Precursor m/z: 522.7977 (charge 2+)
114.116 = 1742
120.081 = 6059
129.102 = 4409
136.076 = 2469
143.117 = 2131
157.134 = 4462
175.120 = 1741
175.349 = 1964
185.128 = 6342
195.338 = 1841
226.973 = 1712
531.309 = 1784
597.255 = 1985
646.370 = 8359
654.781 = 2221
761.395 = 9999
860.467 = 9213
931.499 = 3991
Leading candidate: IAVDGAVMLR (high, 99%)
Modifications: none
Elemental formula: C45H81N13O13S
Calculated mass: 1043.5798 Da
Backbone bonds with an ion: 5 of 9
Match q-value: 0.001
Protein match: 2-isopropylmalate synthase (leuA, A0A4P9C884)
Position in protein: 150-159
What each peak is: a2 (157.134) | y1 (175.120) | b2 (185.128) | y6 (646.370) | y7 (761.395) | y8 (860.467) | y9 (931.499)

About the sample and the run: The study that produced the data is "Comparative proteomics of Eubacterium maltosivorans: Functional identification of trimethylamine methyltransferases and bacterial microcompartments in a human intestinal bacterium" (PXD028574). This sample is of Eubacterium maltosivorans origin. Eubacterium maltosivorans, a human gut bacterium, was grown on different quaternary amines (carnitine, choline, betaine) and a further condition to identify proteins such as trimethylamine methyltransferases and bacterial microcompartment proteins involved in their degradation. Each condition was done in two biological replicates and analysed by shotgun proteomics. Sample details: material: cells; medium: basal medium with 2.5 g/L peptone and 2.5 g/L yeast extract; time: late exponential phase. The proteins underwent trypsin digestion. Instrument: Orbitrap Exploris 480 (fragmentation by HCD).